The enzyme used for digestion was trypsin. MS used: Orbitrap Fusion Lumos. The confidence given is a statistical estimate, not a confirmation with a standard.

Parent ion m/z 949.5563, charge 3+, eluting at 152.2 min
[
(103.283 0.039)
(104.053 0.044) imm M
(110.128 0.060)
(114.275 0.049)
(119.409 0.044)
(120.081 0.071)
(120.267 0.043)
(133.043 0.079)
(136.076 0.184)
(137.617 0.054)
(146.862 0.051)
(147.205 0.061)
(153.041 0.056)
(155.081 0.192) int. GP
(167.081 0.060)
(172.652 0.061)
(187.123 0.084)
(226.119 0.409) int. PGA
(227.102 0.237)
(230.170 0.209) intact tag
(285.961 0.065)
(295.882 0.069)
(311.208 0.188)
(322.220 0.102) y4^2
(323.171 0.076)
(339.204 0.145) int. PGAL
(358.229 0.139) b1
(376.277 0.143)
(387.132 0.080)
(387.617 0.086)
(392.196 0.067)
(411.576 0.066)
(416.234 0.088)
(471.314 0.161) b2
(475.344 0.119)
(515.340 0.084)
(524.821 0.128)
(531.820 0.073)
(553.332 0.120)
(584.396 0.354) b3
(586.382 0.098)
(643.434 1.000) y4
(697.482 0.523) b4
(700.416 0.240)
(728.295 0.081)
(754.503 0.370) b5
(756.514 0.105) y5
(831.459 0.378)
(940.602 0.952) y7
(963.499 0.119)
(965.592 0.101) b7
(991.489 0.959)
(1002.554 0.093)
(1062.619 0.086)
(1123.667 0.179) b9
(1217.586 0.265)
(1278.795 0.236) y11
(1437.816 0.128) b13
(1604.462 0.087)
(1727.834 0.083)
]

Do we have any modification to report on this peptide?
Yes, list a TMT 6/10/11-plex tag on the N-terminus and a TMT 6/10/11-plex tag on K24.

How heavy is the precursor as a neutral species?
M = (m/z − 1.00728) × 3 = 2845.647 Da.

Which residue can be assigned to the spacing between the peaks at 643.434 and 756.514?
A residue mass of 113.084, that of leucine or isoleucine (L/I), matches the observed gap of 113.080.

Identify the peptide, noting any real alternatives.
{"[TMT6plex]-QILLGPNTGLSGGMPGALPSLPGK[TMT6plex]L": "99%"}

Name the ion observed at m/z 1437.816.
Assignment for m/z 1437.816: b13, i.e. the first 13 residues (QILLGPNTGLSGG), charge 1+.

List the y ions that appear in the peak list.
y4, y5, y7 and y11.

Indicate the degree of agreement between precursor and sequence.
Theory gives m/z 949.5574; the error is then -1.2 ppm.